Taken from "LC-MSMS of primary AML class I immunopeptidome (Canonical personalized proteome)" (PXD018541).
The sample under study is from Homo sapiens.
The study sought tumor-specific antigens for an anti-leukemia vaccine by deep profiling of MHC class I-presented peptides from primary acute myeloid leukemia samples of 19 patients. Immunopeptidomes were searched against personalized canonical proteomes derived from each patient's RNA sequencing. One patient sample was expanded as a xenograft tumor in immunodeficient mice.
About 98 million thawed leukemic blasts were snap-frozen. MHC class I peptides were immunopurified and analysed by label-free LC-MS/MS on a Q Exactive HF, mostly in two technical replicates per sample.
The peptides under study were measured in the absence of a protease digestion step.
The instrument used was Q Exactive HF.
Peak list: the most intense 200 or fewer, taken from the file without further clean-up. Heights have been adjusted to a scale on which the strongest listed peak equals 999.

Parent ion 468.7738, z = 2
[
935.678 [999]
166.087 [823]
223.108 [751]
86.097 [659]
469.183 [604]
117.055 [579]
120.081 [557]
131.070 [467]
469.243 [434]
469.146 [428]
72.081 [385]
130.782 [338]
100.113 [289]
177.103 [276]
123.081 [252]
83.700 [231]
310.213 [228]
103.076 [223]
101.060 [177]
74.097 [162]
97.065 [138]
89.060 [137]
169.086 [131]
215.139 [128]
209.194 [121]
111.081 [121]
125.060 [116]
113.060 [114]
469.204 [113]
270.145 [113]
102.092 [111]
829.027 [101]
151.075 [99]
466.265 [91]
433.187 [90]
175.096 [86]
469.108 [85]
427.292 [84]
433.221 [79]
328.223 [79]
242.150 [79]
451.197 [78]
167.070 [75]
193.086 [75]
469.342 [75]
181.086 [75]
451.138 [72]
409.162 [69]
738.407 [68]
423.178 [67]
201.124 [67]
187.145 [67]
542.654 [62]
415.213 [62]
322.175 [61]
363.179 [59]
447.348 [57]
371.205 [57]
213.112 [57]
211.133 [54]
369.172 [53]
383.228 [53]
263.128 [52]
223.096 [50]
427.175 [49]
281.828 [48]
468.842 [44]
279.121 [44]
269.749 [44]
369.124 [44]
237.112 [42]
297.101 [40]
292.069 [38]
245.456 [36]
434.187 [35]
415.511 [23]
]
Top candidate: LTIVSTVGF (secure, 99%)
PTMs: none
Mass error: +0.3 ppm
Backbone bonds with an ion: 6 of 8
Source protein: Septin-6 (SEPTIN6, Q14141)
Protein's organism: Homo sapiens
Fragment annotation:
immonium V: 72.081
immonium L/I: 86.097
immonium F: 120.081
y1: 166.087
a2: 187.145
b2: 215.139
y2: 223.108
b3-18: 310.213
y3: 322.175
b3: 328.223
b4: 427.292